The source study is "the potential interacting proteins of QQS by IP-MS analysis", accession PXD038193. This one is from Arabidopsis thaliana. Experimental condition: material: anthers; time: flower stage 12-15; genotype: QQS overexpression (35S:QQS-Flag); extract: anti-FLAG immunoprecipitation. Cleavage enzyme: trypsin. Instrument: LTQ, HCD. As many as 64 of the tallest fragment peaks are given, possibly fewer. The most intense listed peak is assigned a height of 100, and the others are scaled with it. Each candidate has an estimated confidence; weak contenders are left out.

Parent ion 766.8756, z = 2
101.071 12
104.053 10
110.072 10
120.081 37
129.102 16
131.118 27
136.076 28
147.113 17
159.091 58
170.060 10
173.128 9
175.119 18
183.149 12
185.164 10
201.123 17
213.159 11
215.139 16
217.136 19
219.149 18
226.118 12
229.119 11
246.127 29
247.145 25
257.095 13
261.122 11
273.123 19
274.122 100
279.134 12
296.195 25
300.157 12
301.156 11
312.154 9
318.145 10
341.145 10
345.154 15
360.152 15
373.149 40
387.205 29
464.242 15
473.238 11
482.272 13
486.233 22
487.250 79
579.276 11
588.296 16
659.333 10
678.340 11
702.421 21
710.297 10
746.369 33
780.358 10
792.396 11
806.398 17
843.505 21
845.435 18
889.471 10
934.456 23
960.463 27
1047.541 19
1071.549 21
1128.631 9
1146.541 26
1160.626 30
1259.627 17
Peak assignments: 101.071 = imm. Q, 129.102 = y1-H2O, 147.113 = y1, 159.091 = imm. W, 246.127 = a2, 274.122 = b2, 341.145 = internal PQD, 387.205 = b3, 487.250 = y4, 588.296 = y5, 659.333 = y6, 746.369 = y7, 845.435 = y8, 960.463 = y9, 1146.541 = y10, 1259.627 = y11
Suggested sequence: IC[+57.0215]LWDVSATPQDK (0.99)
Mods: carbamidomethylation on C2; Chemical formula: C67H105N17O22S; Matched intensity: 39%; Bond coverage: 9 of 12; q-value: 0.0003; Neutral mass: 1531.737 Da